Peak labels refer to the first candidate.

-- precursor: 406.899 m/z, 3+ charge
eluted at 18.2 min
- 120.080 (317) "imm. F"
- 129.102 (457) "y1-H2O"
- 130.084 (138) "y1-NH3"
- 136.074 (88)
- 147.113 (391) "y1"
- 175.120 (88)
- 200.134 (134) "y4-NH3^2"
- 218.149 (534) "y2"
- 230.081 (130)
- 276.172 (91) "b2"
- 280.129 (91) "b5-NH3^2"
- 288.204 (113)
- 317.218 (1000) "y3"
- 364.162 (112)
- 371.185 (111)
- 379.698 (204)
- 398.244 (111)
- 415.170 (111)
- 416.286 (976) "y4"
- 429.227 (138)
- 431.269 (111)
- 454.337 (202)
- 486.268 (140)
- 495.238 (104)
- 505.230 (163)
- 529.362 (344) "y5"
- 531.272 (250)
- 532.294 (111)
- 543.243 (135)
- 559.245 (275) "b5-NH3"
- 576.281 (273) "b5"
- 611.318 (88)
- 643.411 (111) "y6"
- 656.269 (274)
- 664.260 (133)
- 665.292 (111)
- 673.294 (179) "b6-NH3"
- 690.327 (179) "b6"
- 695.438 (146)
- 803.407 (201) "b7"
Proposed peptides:
#1 FKDNANIVVAK (prob. 99%)
Modified residues: none | Formula: C55H91N15O16 | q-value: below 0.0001 | Measured neutral mass: 1217.675 Da

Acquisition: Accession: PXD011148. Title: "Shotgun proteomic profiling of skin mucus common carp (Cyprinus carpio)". The sample was obtained from Cyprinus carpio. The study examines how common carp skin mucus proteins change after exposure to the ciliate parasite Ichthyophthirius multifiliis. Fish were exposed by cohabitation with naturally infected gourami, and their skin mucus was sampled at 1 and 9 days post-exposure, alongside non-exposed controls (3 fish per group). Sample conditions: material: skin mucus; treatment: Ichthyophthirius multifiliis exposure by cohabitation; time: 1 day post-exposure; group: exposed 1 day. Digestion was done with trypsin. Measurements were performed with TripleTOF 5600 as the instrument.